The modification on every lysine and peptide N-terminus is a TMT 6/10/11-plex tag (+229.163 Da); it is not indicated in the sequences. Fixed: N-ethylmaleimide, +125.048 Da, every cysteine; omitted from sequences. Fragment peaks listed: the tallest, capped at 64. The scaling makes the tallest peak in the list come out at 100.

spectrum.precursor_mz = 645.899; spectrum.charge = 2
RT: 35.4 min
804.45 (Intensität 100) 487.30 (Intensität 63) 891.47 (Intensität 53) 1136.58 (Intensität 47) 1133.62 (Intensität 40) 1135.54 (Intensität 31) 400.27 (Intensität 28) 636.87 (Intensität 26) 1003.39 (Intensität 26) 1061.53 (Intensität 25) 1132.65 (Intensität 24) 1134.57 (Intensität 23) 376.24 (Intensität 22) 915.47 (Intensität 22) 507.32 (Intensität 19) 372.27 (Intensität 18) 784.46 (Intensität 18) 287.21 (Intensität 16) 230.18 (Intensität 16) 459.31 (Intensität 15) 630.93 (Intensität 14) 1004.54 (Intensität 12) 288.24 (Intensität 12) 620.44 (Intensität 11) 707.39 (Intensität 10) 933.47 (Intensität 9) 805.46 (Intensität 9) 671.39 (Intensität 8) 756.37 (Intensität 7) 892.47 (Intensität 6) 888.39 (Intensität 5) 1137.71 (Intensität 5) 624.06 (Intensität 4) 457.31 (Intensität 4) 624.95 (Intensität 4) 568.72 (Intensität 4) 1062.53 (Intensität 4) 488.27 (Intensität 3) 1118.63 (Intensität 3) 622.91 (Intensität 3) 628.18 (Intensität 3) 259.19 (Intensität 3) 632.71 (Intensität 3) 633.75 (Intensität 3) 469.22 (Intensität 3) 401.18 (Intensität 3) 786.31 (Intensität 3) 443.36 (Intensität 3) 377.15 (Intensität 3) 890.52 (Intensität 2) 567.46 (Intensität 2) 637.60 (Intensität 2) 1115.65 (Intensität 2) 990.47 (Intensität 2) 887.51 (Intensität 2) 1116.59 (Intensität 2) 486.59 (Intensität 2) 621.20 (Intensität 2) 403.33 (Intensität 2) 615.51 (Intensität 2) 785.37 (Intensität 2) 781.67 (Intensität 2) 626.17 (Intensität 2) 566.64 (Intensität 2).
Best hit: GLSPSLMK (secure)
Modifications: only the fixed ones
Molecular formula: C52[13C]8H105N11[15N]2O15S
Cleavages seen: 7 of 7
From protein: Mitochondrial thiamine pyrophosphate carrier (Slc25a19, Q9DAM5)
Protein positions: 284-291
Order taken from the database: none
Matched peaks:
m/z 259.19: a1
m/z 287.21: b1
m/z 372.27: a2
m/z 376.24: y1
m/z 377.15: y1 isotope
m/z 400.27: b2
m/z 401.18: b2 isotope
m/z 459.31: a3
m/z 469.22: b3-H2O
m/z 487.30: b3
m/z 488.27: b3 isotope
m/z 507.32: y2
m/z 620.44: y3
m/z 636.87: prec-H2O++
m/z 671.39: b5
m/z 707.39: y4
m/z 784.46: b6
m/z 785.37: b6 isotope
m/z 804.45: y5
m/z 805.46: y5 isotope
m/z 887.51: a7
m/z 891.47: y6
m/z 892.47: y6 isotope
m/z 915.47: b7
m/z 1004.54: y7

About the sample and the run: The sample analysed here came from Mus musculus. The protein sample was treated with trypsin for digestion. Spectra were recorded on LTQ Orbitrap Velos using CID fragmentation. Fragment masses are of low resolution, good to about 0.5 m/z.